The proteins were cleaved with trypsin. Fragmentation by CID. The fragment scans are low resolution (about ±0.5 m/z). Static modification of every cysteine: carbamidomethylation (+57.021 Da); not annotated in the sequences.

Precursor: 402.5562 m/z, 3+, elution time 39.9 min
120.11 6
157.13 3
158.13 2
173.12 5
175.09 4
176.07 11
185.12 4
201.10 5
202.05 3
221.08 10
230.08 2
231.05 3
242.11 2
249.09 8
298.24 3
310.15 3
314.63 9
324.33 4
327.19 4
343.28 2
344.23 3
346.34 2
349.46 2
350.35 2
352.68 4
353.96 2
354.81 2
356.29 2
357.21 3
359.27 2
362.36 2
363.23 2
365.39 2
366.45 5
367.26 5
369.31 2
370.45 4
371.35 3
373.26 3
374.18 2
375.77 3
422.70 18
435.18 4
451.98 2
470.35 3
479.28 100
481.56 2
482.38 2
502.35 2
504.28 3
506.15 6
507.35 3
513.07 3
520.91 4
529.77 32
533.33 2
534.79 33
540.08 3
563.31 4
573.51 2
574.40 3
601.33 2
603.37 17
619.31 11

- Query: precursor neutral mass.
  Multiplying (m/z − 1.00728) by 3 gives a neutral mass of 1204.647 Da.

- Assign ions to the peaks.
  y3 +PLK 357.21, y5^2+ +DR 314.63, y7^2+ +SE 422.70, y8^2+ +I 479.28, y9^2+ +T 529.77, b2 +FT 249.09, a2 221.08

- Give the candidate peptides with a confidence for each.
  FTISEDRPLK (confident)